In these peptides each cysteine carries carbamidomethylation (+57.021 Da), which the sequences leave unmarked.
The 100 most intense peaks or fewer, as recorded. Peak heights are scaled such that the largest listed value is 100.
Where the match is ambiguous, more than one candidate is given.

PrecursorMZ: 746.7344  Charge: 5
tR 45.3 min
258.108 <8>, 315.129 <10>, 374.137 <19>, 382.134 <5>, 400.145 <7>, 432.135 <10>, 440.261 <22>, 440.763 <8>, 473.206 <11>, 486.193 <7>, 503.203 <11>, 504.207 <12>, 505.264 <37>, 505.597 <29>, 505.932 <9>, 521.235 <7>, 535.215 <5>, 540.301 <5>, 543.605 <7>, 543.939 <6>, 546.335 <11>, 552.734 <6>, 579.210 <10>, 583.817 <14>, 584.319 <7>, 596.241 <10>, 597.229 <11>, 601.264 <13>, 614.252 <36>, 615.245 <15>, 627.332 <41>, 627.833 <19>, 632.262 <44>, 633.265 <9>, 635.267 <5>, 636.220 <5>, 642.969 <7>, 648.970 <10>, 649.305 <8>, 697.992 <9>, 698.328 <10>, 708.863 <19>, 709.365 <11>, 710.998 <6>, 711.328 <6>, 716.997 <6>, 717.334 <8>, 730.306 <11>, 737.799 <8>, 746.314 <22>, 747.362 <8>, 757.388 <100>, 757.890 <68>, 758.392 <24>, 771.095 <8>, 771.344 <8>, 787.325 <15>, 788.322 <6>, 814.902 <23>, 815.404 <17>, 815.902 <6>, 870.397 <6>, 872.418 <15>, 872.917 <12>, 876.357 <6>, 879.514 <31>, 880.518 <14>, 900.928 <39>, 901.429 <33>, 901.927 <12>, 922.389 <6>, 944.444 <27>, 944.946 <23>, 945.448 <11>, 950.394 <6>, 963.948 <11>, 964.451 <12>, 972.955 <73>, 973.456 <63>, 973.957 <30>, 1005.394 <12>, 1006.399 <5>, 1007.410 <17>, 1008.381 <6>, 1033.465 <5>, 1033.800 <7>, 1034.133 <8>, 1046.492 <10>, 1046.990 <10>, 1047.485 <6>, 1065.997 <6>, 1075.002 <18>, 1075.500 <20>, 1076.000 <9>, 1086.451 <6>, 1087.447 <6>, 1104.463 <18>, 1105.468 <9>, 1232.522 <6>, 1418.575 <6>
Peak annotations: y5 at 546.34, y8 at 879.51, y8^2+ at 440.26, y10^2+ at 540.30, y11^2+ at 583.82, y12^2+ at 627.33, y13^2+ at 708.86, y14^2+ at 757.39, y14^3+ at 505.26, y15^2+ at 814.90, y15^3+ at 543.61, y16^2+ at 872.42, y17^2+ at 900.93, y18^2+ at 944.44, y19^2+ at 972.96, y19^3+ at 648.97, y20^2+ at 1046.49, y20^3+ at 697.99, y21^2+ at 1075.00, y21^3+ at 717.00, y29^3+ at 1033.47, b6 at 504.21, b7 at 632.26, b9 at 876.36, b10 at 1005.39, b11 at 1104.46, b12 at 1232.52, b14 at 1418.58, y19-H2O^2+ at 963.95, y21-H2O^2+ at 1066.00, b5-NH3 at 400.15, b6-H2O at 486.19, b7-H2O at 614.25, b11-H2O at 1086.45, int(QE) at 258.11, int(QEG) at 315.13, int(PM(+15.99)E) at 374.14, int(PM(+15.99)EV) at 473.21, int(PM(+15.99)EVQ) at 601.26, int(PYSSAE) at 635.27, int(PM(+15.99)EVQE) at 730.31, y8^2+ M+1 at 440.76, y14^3+ M+1 at 505.60, y14^3+ M+2 at 505.93, y15^3+ M+1 at 543.94, y11^2+ M+1 at 584.32, y12^2+ M+1 at 627.83, b7 M+1 at 633.27, y19^3+ M+1 at 649.31, y20^3+ M+1 at 698.33, y13^2+ M+1 at 709.37, y21^3+ M+1 at 717.33, y14^2+ M+1 at 757.89, y14^2+ M+2 at 758.39, y15^2+ M+1 at 815.40, y15^2+ M+2 at 815.90, y16^2+ M+1 at 872.92, y8 M+1 at 880.52, y17^2+ M+1 at 901.43, y17^2+ M+2 at 901.93, y18^2+ M+1 at 944.95, y18^2+ M+2 at 945.45, y19-H2O^2+ M+1 at 964.45, y19^2+ M+1 at 973.46, y19^2+ M+2 at 973.96, b10 M+1 at 1006.40, y29^3+ M+1 at 1033.80, y29^3+ M+2 at 1034.13, y20^2+ M+1 at 1046.99, y20^2+ M+2 at 1047.49, y21^2+ M+1 at 1075.50, y21^2+ M+2 at 1076.00, b11-H2O M+1 at 1087.45, b11 M+1 at 1105.47
Peptide matches: {"QGSGSSQPM(+15.99)EVQEGYGFGSGDDPYSSAEPHVSGVKR": 0.99}
Formula: C156H233N45O60S
Theoretical neutral mass: 3728.6285 Da
Error: +1.9 ppm
Intensity explained: 85%
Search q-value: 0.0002
Organism: Homo sapiens
Observed mass: 3728.636 Da
Order not shown by the fragments: Q1-S6, P8-M9, E13-G14, A27-E28, P29-V31, S32-R36

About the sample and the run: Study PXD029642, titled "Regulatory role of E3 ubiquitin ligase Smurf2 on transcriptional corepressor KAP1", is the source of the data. The sample was obtained from Homo sapiens. The study asks how the E3 ubiquitin ligase SMURF2 binds, ubiquitinates and regulates the transcriptional corepressor KAP1. FLAG-KAP1 was co-expressed in HEK293T cells with wild-type SMURF2, catalytically inactive SMURF2 (CG) or an empty MYC vector. FLAG-KAP1 complexes were immunoprecipitated and analysed by mass spectrometry to define the KAP1 interactome and its ubiquitination. Sample conditions: strain: HEK293T; material: cells; genotype: FLAG-KAP1 overexpression. The protease used was trypsin. Instrument and fragmentation method: Q Exactive, HCD.